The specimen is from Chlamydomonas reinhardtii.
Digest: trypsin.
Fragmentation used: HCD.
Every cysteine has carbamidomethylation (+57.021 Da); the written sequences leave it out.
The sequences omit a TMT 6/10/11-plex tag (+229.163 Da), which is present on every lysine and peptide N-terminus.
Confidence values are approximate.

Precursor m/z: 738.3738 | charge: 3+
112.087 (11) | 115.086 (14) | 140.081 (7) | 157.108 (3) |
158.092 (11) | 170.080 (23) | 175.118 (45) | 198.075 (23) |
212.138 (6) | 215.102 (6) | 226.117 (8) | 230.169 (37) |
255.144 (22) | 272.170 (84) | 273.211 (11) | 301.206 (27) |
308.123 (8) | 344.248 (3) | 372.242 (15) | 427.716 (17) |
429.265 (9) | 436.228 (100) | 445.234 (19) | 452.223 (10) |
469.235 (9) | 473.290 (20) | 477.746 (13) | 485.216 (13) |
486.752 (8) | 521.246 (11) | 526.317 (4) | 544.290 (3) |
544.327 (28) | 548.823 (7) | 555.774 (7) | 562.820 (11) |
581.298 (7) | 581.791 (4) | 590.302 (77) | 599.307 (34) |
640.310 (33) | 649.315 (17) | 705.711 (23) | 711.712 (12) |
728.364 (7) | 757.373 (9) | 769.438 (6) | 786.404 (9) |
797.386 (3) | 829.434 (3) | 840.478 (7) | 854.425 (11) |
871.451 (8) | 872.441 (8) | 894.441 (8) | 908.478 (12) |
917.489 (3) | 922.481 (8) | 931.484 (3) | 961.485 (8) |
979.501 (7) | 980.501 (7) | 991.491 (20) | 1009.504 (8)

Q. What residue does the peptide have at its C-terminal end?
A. R, that is, arginine.

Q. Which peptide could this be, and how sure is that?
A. AATAPAGAQRPPS(+79.97)AAAGGEPR
Est. probability: 99%
Close rivals: n/a

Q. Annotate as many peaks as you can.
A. {"y2": 272.170, "y1": 175.118, "tag ion": 230.169, "b4": 544.327, "b1": 301.206, "parent-H3PO4^3": 705.711, "y2-NH3": 255.144, "b3": 473.290, "y11-H3PO4": 991.491, "b2": 372.242, "b10^2": 562.820, "y1-NH3": 158.092, "imm. R-NH3": 112.087, "a1": 273.211, "y17-H3PO4^2": 786.404, "b19-H3PO4^2": 922.481, "y10-H3PO4": 894.441, "int PAG": 226.117, "y19-H3PO4^2": 872.441, "b8": 840.478, "y8": 728.364, "b7": 769.438, "b4-H2O": 526.317, "y1-H2O": 157.108, "y9-H3PO4": 797.386, "a2": 344.248}